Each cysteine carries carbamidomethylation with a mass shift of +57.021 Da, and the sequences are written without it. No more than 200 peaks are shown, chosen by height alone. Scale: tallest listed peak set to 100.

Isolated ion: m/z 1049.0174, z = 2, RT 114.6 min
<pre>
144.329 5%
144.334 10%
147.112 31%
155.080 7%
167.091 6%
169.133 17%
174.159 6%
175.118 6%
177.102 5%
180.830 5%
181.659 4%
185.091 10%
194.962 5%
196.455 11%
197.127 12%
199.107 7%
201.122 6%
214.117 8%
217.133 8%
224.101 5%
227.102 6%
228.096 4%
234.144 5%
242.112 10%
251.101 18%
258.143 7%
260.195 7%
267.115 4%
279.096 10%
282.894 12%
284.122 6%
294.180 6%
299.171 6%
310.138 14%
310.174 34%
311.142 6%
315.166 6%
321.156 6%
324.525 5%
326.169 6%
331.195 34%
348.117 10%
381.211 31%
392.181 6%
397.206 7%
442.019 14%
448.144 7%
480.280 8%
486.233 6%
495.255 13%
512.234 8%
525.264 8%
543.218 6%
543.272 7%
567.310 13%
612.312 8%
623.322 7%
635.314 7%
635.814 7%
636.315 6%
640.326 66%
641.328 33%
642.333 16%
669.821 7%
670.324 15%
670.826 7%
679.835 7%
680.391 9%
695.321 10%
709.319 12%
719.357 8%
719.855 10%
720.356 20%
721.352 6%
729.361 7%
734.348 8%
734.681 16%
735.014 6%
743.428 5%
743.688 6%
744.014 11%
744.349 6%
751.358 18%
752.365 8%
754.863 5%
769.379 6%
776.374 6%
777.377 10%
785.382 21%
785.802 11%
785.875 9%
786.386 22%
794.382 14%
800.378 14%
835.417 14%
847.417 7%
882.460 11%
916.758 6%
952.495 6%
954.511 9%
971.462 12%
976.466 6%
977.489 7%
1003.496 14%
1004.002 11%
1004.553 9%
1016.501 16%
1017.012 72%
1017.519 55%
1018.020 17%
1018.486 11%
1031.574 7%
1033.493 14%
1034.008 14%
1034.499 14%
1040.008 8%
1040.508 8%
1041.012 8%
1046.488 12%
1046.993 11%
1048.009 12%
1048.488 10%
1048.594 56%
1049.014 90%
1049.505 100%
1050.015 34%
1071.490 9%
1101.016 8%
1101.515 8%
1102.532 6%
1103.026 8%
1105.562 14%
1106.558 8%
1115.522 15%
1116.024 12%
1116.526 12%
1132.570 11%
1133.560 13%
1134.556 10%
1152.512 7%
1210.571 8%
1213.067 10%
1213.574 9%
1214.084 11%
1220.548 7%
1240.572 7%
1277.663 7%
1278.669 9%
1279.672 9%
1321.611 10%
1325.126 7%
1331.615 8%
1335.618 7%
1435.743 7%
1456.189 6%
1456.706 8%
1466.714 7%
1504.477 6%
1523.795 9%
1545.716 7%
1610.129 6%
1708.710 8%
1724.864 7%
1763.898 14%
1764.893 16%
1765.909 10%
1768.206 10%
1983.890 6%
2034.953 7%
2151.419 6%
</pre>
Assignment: M[+15.9949]GQDLTNEERNLLSVAYK - 0.99
PTMs: oxidation on M1 | Chemical formula: C88H145N25O32S | Cleavages seen: 9 of 17 | Protein: 14-3-3 domain-containing protein (ywhaq, A0A671YPV9) | Protein positions: 33-50
Ion assignments: 147.11 y1; 310.17 y2; 381.21 y3; 448.14 b4; 480.28 y4; 543.22 b5-H2O; 567.31 y5; 680.39 y6; 709.32 b12^2; 800.38 b14-H2O^2; 1017.01 precursor-CH4SO^2; 1017.52 precursor-CH4SO^2 M+1; 1018.02 precursor-CH4SO^2 M+2; 1040.01 precursor-H2O^2; 1040.51 precursor-H2O^2 M+1; 1041.01 precursor-H2O^2 M+2; 1049.01 precursor^2; 1435.74 y12; 1466.71 b13-CH4SO; 1764.89 y15; 1765.91 y15 M+1

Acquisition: The analysed material came from Sparus aurata. Conditions of this sample: material: skin mucus; treatment: hypoxia. Protein digestion was performed with trypsin. MS instrument: Q Exactive.